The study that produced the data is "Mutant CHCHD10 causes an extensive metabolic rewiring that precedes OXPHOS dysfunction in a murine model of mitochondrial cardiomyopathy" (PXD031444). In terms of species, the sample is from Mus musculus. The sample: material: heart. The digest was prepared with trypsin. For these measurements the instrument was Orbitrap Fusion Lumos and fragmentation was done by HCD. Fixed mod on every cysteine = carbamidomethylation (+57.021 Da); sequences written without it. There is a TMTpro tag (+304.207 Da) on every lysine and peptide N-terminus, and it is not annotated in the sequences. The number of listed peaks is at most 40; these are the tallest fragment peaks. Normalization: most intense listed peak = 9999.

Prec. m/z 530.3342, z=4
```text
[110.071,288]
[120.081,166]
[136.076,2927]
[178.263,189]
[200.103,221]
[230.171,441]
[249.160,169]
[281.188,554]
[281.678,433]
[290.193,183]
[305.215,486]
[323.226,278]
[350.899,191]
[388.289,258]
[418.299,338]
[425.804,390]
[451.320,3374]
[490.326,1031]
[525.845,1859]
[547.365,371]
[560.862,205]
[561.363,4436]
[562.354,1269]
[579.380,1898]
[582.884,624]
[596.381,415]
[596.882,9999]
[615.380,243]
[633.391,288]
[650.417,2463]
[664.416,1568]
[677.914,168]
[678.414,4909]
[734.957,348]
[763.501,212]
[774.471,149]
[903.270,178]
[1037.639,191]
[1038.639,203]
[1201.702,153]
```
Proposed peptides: {"IKEAAAYIAQK": "high, 99%"}
Mods: only the fixed ones; Explained intensity: 84%; Source protein: Myomesin-1 (Myom1, Q62234); Position in protein: 170-180; Organism: Mus musculus
Fragment assignments: b6^2 = 596.882 | b7^2 = 678.414 | b5^2 = 561.363 | y1 = 451.320 | immonium Y = 136.076 | y3 = 650.417 | y2 = 579.380 | b4^2 = 525.845 | y2-NH3 = 562.354 | b3^2 = 490.326 | cleaved tag = 305.215 | y2-NH3^2 = 281.678 | b2^2 = 425.804 | b8^2 = 734.957 | b1 = 418.299 | y3-NH3 = 633.391 | int. AQ = 200.103 | y4 = 763.501 | y2^2 = 290.193